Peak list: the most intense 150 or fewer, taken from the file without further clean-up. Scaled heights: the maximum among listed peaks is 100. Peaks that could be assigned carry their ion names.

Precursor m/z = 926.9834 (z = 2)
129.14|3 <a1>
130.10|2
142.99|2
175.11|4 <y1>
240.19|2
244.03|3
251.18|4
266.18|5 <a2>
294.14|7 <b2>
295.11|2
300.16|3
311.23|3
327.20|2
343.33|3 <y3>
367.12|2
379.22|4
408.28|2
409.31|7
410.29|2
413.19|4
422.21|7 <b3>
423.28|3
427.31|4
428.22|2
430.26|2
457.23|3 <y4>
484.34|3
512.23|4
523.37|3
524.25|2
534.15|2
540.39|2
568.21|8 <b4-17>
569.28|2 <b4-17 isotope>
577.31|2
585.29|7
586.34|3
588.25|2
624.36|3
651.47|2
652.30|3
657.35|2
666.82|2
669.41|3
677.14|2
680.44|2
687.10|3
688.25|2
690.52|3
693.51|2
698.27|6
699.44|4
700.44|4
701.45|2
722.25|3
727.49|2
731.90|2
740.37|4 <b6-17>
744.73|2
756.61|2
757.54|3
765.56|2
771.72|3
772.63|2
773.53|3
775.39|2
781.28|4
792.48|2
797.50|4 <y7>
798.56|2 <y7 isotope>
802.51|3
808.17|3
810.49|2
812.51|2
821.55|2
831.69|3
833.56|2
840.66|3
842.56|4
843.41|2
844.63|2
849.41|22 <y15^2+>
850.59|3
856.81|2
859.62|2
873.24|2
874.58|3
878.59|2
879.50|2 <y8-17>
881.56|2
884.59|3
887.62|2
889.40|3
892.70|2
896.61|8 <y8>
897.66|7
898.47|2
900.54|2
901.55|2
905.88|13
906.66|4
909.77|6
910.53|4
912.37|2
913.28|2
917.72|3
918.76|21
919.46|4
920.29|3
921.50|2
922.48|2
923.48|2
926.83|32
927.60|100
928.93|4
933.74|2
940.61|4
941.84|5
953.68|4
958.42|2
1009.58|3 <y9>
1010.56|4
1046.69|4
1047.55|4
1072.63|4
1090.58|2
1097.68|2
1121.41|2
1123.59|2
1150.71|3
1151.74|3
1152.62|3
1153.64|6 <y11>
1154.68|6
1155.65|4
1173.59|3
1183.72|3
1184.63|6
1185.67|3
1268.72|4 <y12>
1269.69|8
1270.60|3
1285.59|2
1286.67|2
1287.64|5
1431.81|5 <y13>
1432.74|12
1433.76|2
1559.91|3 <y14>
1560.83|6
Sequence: (+43.01)-LHQYDGSIVVIQNPAR
Estimated confidence: very likely, 90%
Alternative assignments: none close
PTMs: carbamylation on the N-terminus
Chemical formula: C81H129N25O25
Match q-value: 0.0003
Protein's organism: Mus musculus

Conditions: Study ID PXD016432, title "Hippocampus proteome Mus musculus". Sample origin: Mus musculus. The peptides come from proteins digested with trypsin. Instrument: Orbitrap Fusion ETD; fragmentation: HCD. The fragment scans are low resolution (about ±0.5 m/z).